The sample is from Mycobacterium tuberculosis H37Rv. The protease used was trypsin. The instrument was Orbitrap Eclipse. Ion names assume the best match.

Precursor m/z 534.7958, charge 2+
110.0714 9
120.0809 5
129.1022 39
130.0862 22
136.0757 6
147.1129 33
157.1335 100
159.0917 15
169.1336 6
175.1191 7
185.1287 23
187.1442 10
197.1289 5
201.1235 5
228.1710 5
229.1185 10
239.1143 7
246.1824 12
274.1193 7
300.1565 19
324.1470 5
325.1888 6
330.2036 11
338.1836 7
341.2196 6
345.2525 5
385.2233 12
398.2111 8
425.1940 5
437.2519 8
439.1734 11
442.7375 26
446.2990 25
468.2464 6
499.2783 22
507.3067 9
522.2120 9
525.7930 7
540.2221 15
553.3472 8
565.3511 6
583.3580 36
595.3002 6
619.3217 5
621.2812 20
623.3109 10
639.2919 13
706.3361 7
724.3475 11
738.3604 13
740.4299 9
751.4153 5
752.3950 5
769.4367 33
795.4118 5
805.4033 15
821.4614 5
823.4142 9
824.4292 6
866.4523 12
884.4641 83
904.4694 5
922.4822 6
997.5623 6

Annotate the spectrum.
147.1129 = y1 +K, 246.1824 = y2 +V, 345.2525 = y3 +V, 446.2990 = y4 +T, 583.3580 = y5 +H, 769.4367 = y6 +W, 385.2233 = y6 2+, 884.4641 = y7 +D, 442.7375 = y7 2+, 499.2783 = y8 2+ +L, 185.1287 = b2 +AL, 300.1565 = b3 +D, 724.3475 = b6 +WHT, 823.4142 = b7 +V, 922.4822 = b8 +V, 129.1022 = y1-H2O, 130.0862 = y1-NH3, 228.1710 = y2-H2O, 565.3511 = y5-H2O, 866.4523 = y7-H2O, 706.3361 = b6-H2O, 805.4033 = b7-H2O, 904.4694 = b8-H2O, 157.1335 = a2, 525.7930 = parent-H2O 2+, 201.1235 = internal TV, 229.1185 = internal LD, 239.1143 = internal HT, 324.1470 = internal WH, 338.1836 = internal HTV, 425.1940 = internal WHT, 437.2519 = internal HTVV, 439.1734 = internal DWH, 540.2221 = internal DWHT, 110.0714 = H immonium, 159.0917 = W immonium

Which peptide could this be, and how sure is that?
ALDWHTVVK, 99%